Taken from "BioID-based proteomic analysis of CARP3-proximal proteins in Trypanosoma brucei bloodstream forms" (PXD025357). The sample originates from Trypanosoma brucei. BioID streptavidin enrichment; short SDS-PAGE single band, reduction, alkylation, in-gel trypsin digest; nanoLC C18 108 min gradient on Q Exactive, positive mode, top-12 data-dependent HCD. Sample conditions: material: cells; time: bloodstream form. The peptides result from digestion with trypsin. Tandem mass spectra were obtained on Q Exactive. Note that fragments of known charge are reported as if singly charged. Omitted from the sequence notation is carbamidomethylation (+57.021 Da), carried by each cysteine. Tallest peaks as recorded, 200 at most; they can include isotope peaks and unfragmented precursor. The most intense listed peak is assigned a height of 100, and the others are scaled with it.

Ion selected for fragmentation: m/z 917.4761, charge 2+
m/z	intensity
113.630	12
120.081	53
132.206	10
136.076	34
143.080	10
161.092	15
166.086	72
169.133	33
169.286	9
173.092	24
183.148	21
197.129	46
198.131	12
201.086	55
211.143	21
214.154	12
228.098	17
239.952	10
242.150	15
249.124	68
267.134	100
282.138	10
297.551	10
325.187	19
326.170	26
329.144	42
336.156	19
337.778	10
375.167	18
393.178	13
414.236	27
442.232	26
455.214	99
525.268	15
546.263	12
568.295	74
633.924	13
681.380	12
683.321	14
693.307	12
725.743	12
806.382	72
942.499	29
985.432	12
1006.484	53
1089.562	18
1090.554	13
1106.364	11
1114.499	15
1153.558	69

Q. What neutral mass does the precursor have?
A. Neutral mass = 2 × (m/z − 1.00728) = 1832.938 Da.

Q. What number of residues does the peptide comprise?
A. The peptide is 15 residues long.

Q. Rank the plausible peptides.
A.
1. IPVEELFTVLM(ox)NEQR, probability 0.99

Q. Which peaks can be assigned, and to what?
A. 546.263: y4, 693.307: y5, 806.382: y6, 1006.484: y8, 1153.558: y9, 211.143: b2, 568.295: b5, 681.380: b6, 942.499: y8-CH4SO, 1089.562: y9-CH4SO, 183.148: a2, 326.170: internal-PVE, 375.167: internal-LM(ox)N, 455.214: internal-PVEE, 120.081: imm. F

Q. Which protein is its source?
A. Activator of Hsp90 ATPase AHSA1-like N-terminal domain-containing protein (Tb10.61.3210, Q388M8), residues 209 to 223.

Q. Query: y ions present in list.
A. y4, y5, y6, y8 and y9.

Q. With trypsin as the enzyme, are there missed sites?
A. It has none.